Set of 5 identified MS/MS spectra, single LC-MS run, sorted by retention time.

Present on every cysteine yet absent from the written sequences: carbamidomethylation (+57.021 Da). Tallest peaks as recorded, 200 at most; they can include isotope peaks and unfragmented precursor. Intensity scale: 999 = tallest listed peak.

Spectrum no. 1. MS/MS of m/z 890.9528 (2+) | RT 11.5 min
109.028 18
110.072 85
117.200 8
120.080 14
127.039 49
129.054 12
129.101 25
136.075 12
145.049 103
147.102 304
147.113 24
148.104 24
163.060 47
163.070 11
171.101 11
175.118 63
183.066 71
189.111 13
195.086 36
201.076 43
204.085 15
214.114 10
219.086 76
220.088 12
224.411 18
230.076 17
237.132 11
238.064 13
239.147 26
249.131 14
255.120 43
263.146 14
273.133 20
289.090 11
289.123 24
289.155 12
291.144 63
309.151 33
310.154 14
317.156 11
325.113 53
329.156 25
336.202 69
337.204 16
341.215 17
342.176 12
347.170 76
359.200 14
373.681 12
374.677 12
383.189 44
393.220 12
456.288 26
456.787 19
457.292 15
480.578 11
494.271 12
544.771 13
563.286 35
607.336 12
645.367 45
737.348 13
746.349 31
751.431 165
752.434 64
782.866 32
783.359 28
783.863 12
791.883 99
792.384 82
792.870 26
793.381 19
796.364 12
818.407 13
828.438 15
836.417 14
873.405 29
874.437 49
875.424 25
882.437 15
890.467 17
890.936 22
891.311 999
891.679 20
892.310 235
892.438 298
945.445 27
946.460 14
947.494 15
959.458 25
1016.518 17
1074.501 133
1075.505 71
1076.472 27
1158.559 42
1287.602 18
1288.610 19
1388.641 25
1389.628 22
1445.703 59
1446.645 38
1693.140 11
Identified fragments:
m/z 175.118: y1 +R
m/z 359.200: y3 +PS
m/z 874.437: y10
m/z 1287.602: y15
m/z 1445.703: y17 +GT
m/z 791.883: y18++ +H
m/z 336.202: b3 +VVH
m/z 393.220: b4 +G
m/z 494.271: b5 +T
m/z 737.348: b8 +EGG
m/z 836.417: b9 +V
m/z 342.176: y3-NH3
m/z 782.866: y18-H2O++
m/z 818.407: b9-H2O
m/z 882.437: prec-NH3++
m/z 110.072: imm H
m/z 337.204: b3 M+1
m/z 792.384: y18++ M+1
m/z 1288.610: y15 M+1
ID: VVHGTEGGVAGTAAGASPSR
Probability correct: 0.90
Mods: none; Calculated monoisotopic mass: 1779.8864 Da; Error: +2.6 ppm; Bond coverage: 9 of 19

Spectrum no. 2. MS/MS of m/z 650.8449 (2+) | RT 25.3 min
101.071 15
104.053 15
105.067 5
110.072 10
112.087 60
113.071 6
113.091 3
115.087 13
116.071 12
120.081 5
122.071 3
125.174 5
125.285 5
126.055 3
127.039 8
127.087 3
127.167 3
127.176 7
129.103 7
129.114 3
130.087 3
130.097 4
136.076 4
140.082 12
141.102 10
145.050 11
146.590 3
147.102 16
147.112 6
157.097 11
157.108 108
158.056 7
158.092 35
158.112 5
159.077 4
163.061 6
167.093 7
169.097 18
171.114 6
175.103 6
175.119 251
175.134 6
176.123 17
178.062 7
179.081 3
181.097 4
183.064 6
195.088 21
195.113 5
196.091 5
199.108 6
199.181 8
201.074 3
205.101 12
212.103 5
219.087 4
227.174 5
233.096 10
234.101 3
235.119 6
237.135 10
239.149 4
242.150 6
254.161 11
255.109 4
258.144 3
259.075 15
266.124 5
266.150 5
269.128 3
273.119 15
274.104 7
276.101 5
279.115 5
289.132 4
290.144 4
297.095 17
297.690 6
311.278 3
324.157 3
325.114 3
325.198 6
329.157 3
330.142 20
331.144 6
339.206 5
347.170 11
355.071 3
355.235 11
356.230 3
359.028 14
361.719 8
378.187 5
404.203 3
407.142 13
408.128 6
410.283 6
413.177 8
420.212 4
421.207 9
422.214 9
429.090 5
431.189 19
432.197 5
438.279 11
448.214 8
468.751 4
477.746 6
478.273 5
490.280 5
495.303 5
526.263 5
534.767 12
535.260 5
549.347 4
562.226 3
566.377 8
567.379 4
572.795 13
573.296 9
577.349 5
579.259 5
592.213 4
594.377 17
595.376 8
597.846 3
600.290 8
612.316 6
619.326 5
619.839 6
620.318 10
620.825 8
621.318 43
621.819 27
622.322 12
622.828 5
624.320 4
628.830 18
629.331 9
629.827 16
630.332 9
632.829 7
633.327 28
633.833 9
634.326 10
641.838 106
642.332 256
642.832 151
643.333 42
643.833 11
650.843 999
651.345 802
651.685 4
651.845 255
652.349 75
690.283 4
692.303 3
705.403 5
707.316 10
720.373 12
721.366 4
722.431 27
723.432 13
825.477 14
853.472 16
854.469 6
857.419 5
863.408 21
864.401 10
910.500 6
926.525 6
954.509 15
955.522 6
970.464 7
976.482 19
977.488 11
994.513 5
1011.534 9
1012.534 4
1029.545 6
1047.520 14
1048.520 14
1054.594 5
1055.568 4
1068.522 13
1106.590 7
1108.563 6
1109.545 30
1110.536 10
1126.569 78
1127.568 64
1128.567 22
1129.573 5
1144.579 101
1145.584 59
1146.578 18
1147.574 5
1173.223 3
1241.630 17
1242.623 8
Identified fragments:
m/z 175.119: y1 +R
m/z 290.144: y2 +D
m/z 347.170: y3 +G
m/z 448.214: y4 +T
m/z 579.259: y5 +M
m/z 707.316: y6 +Q
m/z 863.408: y8 +GV
m/z 976.482: y9 +L
m/z 1047.520: y10 +A
m/z 1144.579: y11 +P
m/z 572.795: y11++
m/z 254.161: b2 +RP
m/z 325.198: b3 +A
m/z 438.279: b4 +L
m/z 495.303: b5 +G
m/z 594.377: b6 +V
m/z 297.690: b6++
m/z 722.431: b7 +Q
m/z 361.719: b7++
m/z 853.472: b8 +M
m/z 954.509: b9 +T
m/z 1011.534: b10 +G
m/z 1126.569: b11 +D
m/z 157.108: y1-H2O
m/z 158.092: y1-NH3
m/z 273.119: y2-NH3
m/z 329.157: y3-H2O
m/z 330.142: y3-NH3
m/z 431.189: y4-NH3
m/z 562.226: y5-NH3
m/z 690.283: y6-NH3
m/z 237.135: b2-NH3
m/z 478.273: b5-NH3
m/z 577.349: b6-NH3
m/z 705.403: b7-NH3
m/z 468.751: b9-H2O++
m/z 994.513: b10-NH3
m/z 1108.563: b11-H2O
m/z 1109.545: b11-NH3
m/z 129.114: a1
m/z 566.377: a6
m/z 825.477: a8
m/z 926.525: a9
m/z 641.838: prec-H2O++
m/z 642.332: prec-NH3++
m/z 650.843: prec++
m/z 129.103: internal GV-CO
m/z 141.102: internal PA-CO
m/z 157.097: internal GV
m/z 159.077: internal TG
m/z 169.097: internal PA
m/z 171.114: internal LG
m/z 205.101: internal MT-CO
m/z 233.096: internal MT
m/z 242.150: internal ALG
m/z 274.104: internal TGD
m/z 101.071: imm Q
m/z 104.053: imm M
m/z 112.087: imm R-NH3
m/z 113.091: imm R-NH3 M+1
m/z 158.112: y1-H2O M+1
m/z 176.123: y1 M+1
m/z 234.101: internal MT M+1
m/z 331.144: y3-NH3 M+1
m/z 432.197: y4-NH3 M+1
m/z 567.379: a6 M+1
m/z 573.296: y11++ M+1
m/z 595.376: b6 M+1
m/z 642.832: prec-NH3++ M+1
m/z 643.333: prec-NH3++ M+2
m/z 643.833: prec-NH3++ M+3
m/z 651.345: prec++ M+1
m/z 651.845: prec++ M+2
m/z 652.349: prec++ M+3
m/z 723.432: b7 M+1
m/z 854.469: b8 M+1
m/z 977.488: y9 M+1
m/z 1012.534: b10 M+1
m/z 1048.520: y10 M+1
m/z 1127.568: b11 M+1
m/z 1128.567: b11 M+2
m/z 1129.573: b11 M+3
m/z 1145.584: y11 M+1
m/z 1146.578: y11 M+2
m/z 1147.574: y11 M+3
ID: RPALGVQMTGDR
Probability correct: 0.99
Mods: none; Calculated monoisotopic mass: 1299.6718 Da; Error: +2.7 ppm; Bond coverage: 11 of 11

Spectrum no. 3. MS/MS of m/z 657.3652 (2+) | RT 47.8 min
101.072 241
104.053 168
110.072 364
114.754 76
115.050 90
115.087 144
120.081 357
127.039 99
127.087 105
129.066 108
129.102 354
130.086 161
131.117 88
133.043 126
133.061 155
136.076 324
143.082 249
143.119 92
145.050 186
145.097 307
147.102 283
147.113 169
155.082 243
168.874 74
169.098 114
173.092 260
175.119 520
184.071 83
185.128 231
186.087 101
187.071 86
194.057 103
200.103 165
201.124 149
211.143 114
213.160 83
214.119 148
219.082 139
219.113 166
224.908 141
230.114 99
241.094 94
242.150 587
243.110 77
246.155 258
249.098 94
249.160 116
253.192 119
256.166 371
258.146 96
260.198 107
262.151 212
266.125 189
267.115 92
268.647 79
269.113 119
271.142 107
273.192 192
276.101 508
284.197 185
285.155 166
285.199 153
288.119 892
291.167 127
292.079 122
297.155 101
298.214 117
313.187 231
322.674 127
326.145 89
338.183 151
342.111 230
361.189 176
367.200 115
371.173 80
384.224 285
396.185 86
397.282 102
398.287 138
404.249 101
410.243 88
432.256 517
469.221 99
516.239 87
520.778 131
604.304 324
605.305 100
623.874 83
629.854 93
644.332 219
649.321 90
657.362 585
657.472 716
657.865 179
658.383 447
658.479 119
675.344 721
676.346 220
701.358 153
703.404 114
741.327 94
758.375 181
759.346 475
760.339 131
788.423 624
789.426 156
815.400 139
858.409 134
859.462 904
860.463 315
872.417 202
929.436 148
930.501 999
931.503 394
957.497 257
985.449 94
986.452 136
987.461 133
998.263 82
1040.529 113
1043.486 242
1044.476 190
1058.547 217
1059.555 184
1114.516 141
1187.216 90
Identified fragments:
m/z 175.119: y1 +R
m/z 246.155: y2 +A
m/z 604.304: y5 +TQE
m/z 675.344: y6 +A
m/z 788.423: y7 +I
m/z 859.462: y8 +A
m/z 930.501: y9 +A
m/z 1058.547: y10 +Q
m/z 143.082: b2 +AA
m/z 256.166: b3 +L
m/z 384.224: b4 +Q
m/z 520.778: y10-H2O++
m/z 367.200: b4-NH3
m/z 115.087: a2
m/z 657.362: prec++
m/z 271.142: internal QAA
m/z 313.187: internal ALQ
m/z 101.072: imm Q
m/z 605.305: y5 M+1
m/z 657.865: prec++ M+1
m/z 676.346: y6 M+1
m/z 789.426: y7 M+1
m/z 860.463: y8 M+1
m/z 931.503: y9 M+1
m/z 1059.555: y10 M+1
ID: AALQAAIATQEAR
Probability correct: 0.99
Mods: none; Calculated monoisotopic mass: 1312.7099 Da; Error: +4.5 ppm; Bond coverage: 9 of 12
Probable second peptide in the scan: HQSTTFGVAGGGGGGGPDGLSR, charge 3, m/z 657.98; its peaks: y2 262.151, b2 266.125, y4 432.256, y6 644.332, y7 701.358, y8 758.375, b7 759.346, y9 815.400, b8 858.409, y10 872.417, b11 1043.486, y14 1114.516

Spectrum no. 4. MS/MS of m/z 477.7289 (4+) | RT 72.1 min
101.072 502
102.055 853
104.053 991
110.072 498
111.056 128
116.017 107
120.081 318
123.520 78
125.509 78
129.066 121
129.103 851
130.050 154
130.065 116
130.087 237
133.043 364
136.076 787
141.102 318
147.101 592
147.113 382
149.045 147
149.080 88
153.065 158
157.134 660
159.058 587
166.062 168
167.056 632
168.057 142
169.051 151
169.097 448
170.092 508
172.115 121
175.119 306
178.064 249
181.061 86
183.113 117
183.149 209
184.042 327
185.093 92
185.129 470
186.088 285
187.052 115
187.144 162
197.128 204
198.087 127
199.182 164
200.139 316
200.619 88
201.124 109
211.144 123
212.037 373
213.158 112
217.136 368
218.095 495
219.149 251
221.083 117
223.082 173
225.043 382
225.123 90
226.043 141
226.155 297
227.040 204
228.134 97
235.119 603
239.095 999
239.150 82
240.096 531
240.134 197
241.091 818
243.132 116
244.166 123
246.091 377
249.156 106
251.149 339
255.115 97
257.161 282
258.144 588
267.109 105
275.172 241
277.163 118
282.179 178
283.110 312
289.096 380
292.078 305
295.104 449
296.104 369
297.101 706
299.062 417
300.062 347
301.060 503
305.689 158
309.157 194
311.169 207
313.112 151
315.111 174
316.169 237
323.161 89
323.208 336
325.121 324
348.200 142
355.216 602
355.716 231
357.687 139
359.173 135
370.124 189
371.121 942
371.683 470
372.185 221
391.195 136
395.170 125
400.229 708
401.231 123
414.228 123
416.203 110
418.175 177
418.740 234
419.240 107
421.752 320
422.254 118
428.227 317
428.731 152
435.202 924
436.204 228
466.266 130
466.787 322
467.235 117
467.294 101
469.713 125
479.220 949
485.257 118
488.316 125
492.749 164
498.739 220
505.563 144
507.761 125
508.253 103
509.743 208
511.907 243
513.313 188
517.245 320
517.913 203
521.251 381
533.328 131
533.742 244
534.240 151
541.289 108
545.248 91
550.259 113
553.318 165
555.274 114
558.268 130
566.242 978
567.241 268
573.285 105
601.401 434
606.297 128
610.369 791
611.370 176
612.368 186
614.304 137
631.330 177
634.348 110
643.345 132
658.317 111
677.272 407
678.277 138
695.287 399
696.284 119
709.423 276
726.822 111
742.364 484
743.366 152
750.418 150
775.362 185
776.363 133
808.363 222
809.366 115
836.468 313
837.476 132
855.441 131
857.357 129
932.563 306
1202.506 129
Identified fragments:
m/z 147.113: y1 +K
m/z 275.172: y2 +Q
m/z 435.202: y3 +C
m/z 566.242: y4 +M
m/z 695.287: y5 +E
m/z 808.363: y6 +L
m/z 775.362: y12++
m/z 517.245: y12+++
m/z 246.091: b2 +NM
m/z 359.173: b3 +L
m/z 545.248: b13+++
m/z 129.103: y1-H2O
m/z 130.087: y1-NH3
m/z 257.161: y2-H2O
m/z 258.144: y2-NH3
m/z 418.175: y3-NH3
m/z 677.272: y5-H2O
m/z 218.095: a2
m/z 101.072: imm Q
m/z 102.055: imm E
m/z 104.053: imm M
m/z 110.072: imm H
m/z 133.043: imm C(cam)
m/z 436.204: y3 M+1
m/z 567.241: y4 M+1
m/z 678.277: y5-H2O M+1
m/z 696.284: y5 M+1
m/z 809.366: y6 M+1
ID: NMLPHLHEQLEMCQK
Probability correct: 0.99
Mods: only the fixed ones; Calculated monoisotopic mass: 1906.8852 Da; Error: +0.7 ppm; Bond coverage: 8 of 14

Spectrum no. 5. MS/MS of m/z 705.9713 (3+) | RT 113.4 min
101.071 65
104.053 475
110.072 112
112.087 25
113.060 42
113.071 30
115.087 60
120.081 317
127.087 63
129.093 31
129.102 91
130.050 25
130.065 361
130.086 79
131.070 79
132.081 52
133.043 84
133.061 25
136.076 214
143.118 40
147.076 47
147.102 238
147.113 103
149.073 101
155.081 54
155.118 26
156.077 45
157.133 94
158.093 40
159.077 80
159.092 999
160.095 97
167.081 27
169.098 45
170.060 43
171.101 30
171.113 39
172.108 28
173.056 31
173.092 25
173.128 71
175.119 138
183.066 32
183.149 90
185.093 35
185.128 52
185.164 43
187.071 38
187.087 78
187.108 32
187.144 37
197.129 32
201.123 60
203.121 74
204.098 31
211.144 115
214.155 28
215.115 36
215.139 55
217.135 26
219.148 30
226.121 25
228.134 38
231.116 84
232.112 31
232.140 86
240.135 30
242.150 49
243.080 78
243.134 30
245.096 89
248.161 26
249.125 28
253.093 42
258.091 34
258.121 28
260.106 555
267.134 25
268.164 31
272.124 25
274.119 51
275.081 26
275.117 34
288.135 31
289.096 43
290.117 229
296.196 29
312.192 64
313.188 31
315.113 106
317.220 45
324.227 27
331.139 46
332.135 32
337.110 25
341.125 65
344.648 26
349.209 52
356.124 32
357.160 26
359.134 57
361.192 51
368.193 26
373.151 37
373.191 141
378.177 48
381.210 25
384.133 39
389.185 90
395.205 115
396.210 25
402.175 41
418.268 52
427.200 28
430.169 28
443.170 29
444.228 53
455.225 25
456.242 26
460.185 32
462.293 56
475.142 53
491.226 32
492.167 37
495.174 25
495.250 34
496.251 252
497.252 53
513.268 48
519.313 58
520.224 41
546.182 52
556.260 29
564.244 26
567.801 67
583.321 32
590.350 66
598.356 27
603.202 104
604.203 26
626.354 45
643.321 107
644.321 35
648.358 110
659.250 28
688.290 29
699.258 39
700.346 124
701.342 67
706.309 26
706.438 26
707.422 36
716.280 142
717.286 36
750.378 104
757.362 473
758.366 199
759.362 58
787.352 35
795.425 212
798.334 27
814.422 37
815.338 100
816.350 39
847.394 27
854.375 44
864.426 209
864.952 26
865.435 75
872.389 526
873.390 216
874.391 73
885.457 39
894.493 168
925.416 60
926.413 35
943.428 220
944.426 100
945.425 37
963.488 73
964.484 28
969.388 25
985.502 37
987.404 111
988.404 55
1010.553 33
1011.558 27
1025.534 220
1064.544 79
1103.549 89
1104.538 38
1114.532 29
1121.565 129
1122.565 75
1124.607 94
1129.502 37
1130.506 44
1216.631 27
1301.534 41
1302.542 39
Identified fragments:
m/z 175.119: y1 +R
m/z 232.140: y2 +G
m/z 395.205: y3 +Y
m/z 496.251: y4 +T
m/z 643.321: y5 +F
m/z 700.346: y6 +G
m/z 757.362: y7 +G
m/z 943.428: y9 +AD
m/z 1129.502: y10 +W
m/z 155.081: b2 +GP
m/z 315.113: b3 +C
m/z 475.142: b4 +C
m/z 603.202: b5 +Q
m/z 716.280: b6 +L
m/z 987.404: b9 +VGD
m/z 158.093: y1-NH3
m/z 215.115: y2-NH3
m/z 378.177: y3-NH3
m/z 925.416: y9-H2O
m/z 699.258: b6-NH3
m/z 798.334: b7-NH3
m/z 854.375: b8-H2O
m/z 969.388: b9-H2O
m/z 127.087: a2
m/z 688.290: a6
m/z 272.124: internal VGD
m/z 359.134: internal GDW
m/z 373.151: internal DWA
m/z 430.169: internal GDWA
m/z 546.182: internal PCCQ
m/z 101.071: imm Q
m/z 112.087: imm R-NH3
m/z 120.081: imm F
m/z 133.043: imm C(cam)
m/z 136.076: imm Y
m/z 159.092: imm W
m/z 160.095: imm W M+1
m/z 396.210: y3 M+1
m/z 497.252: y4 M+1
m/z 604.203: b5 M+1
m/z 644.321: y5 M+1
m/z 701.342: y6 M+1
m/z 717.286: b6 M+1
m/z 758.366: y7 M+1
m/z 759.362: y7 M+2
m/z 926.413: y9-H2O M+1
m/z 944.426: y9 M+1
m/z 945.425: y9 M+2
m/z 988.404: b9 M+1
m/z 1130.506: y10 M+1
ID: GPCCQLVGDWADGGFTYGR
Probability correct: 0.99
Mods: only the fixed ones; Calculated monoisotopic mass: 2114.8938 Da; Error: -0.8 ppm; Bond coverage: 14 of 18

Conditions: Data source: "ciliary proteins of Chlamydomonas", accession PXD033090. The sample under study is from Chlamydomonas reinhardtii. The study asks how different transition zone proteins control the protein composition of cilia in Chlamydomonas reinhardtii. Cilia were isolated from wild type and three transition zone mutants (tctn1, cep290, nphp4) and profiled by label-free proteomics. Cilia isolated by pH shock deciliation and sucrose gradient; RIPA lysis, acetone precipitation, reduction/alkylation, trypsin digestion in SDC; nano-LC C18 (EASY-nLC1200) on Q Exactive HF-X, DDA top 20 HCD; label-free quantification. Sample conditions: strain: 21gr (CC-1690, mt+); genotype: wild type; material: cilia. Digested with trypsin. Spectra were acquired by HCD fragmentation.